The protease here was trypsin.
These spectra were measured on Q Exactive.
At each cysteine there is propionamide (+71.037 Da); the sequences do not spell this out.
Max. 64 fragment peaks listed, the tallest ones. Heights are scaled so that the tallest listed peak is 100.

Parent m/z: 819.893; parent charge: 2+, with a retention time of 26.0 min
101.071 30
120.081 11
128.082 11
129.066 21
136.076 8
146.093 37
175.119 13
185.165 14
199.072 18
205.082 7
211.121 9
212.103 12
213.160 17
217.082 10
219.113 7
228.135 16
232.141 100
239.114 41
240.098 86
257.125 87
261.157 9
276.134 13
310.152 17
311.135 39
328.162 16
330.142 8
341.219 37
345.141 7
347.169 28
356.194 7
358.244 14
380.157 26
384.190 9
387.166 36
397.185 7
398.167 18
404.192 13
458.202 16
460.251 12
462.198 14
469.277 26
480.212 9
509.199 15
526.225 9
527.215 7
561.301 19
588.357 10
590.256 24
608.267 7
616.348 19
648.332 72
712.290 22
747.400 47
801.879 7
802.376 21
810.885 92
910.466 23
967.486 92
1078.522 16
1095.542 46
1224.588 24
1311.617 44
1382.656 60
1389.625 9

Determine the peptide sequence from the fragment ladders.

The 2+ precursor at m/z 819.893 corresponds to a neutral mass of 1637.771 Da.

y series (read from the C-terminus; start 19.018, water plus a proton):
y1 175.119: +156.101 = R
y2 232.141: +57.022 = G
y3 347.169: +115.028 = D
y4 460.251: +113.082 = L/I
y5 561.301: +101.050 = T
y6 648.332: +87.031 = S
y7 747.400: +99.068 = V
y8 910.466: +163.066 = Y
y9 967.486: +57.020 = G
y10 1095.542: +128.056 = Q
y11 1224.588: +129.046 = E
y12 1311.617: +87.029 = S
y13 1382.656: +71.039 = A
MH+ - last y ion: 256.12 = perhaps Q + Q

Here is the b series, read from the N-terminus and starting from a proton (1.007):
b2 257.125: +256.118 = perhaps Q + Q
b3 328.162: +71.037 = A

Reading, N- to C-terminus: [256.118 Da]ASEQGYVSTLDGR (unresolved stretches are given as masses). Read L as L or I.

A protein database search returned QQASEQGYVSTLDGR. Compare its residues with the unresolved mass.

- QQ: calculated 256.117, observed 256.118
Calculated mass 1637.765 Da; observed 1637.771 Da.

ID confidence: very strong, 99%
Ions assigned:
* 232.141 = y2
* 967.486 = y9
* 810.885 = precursor-H2O 2+
* 257.125 = b2
* 240.098 = b2-NH3
* 648.332 = y6
* 1382.656 = y13
* 747.400 = y7
* 1095.542 = y10
* 1311.617 = y12
* 239.114 = b2-H2O
* 311.135 = b3-NH3
* 101.071 = a1
* 347.169 = y3
* 1224.588 = y11
* 910.466 = y8
* 712.290 = b7-NH3
* 561.301 = y5
* 199.072 = internal SE-H2O
* 398.167 = b4-NH3
* 310.152 = b3-H2O
* 1078.522 = y10-NH3
* 328.162 = b3
* 175.119 = y1
* 460.251 = y4
* 217.082 = internal SE
* 526.225 = b5-H2O
* 1389.625 = b13-H2O
* 136.076 = immonium Y
* 330.142 = y3-NH3
* 397.185 = b4-H2O
* 345.141 = internal SEQ
* 527.215 = b5-NH3